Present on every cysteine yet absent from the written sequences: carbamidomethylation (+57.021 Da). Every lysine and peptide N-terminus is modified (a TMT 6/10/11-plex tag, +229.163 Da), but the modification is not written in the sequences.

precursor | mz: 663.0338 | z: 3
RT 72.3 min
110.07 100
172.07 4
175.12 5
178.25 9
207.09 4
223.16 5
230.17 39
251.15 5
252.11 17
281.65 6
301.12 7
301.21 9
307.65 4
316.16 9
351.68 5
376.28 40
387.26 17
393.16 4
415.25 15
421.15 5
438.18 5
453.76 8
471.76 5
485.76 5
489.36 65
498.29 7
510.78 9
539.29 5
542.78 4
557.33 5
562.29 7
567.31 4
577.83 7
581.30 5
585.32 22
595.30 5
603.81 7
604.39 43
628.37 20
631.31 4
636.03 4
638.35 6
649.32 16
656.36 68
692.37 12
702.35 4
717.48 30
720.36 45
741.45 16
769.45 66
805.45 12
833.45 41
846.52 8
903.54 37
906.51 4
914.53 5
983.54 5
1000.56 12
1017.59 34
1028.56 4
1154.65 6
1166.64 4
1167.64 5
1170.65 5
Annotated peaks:
- y_1 +K, 376.28
- y_2 +L, 489.36
- y_3 +D, 604.39
- y_4 +I, 717.48
- y_5 +E, 846.52
- y_6 +G, 903.54
- y_7 +N, 1017.59
- y_8 +H, 1154.65
- y_8++, 577.83
- b_1 +A, 301.21
- b_2 +N, 415.25
- b_3 +M(+15.99), 562.29
- b_4 +S, 649.32
- b_5 +A, 720.36
- b_6 +L, 833.45
- b_7++ +H, 485.76
- b_8++ +N, 542.78
- y_7-NH3, 1000.56
- b_3-CH4SO, 498.29
- b_4-CH4SO, 585.32
- b_4-H2O, 631.31
- b_5-CH4SO, 656.36
- b_5-H2O, 702.35
- b_6-CH4SO, 769.45
- b_7-CH4SO, 906.51
- a_2, 387.26
- a_5, 692.37
- a_6, 805.45
- internal-NG, 172.07
- internal-LH-CO, 223.16
- internal-LH, 251.15
- internal-HN, 252.11
- internal-NGE, 301.12
- internal-HNGE, 438.18
- immonium H, 110.07
- tag ion, 230.17
Top candidate: ANM(+15.99)SALHNGEIDLK
Est. probability: 0.99
PTMs: oxidation on M3
Monoisotopic mass: 1986.0610 Da
Precursor mass error: +9.3 ppm
Cleavages seen: 13 of 13
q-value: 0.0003
Residues whose order the peaks leave open: none

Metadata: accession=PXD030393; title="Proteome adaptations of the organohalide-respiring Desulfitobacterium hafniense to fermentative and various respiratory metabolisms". The sample derives from Desulfitobacterium hafniense DCB-2. Recorded for this sample: strain: DCB-2; material: cells; extract: OFF-Gel peptide fraction; fraction: 05. Digest: trypsin. Precursors were fragmented using HCD; instrument: Orbitrap Fusion Lumos.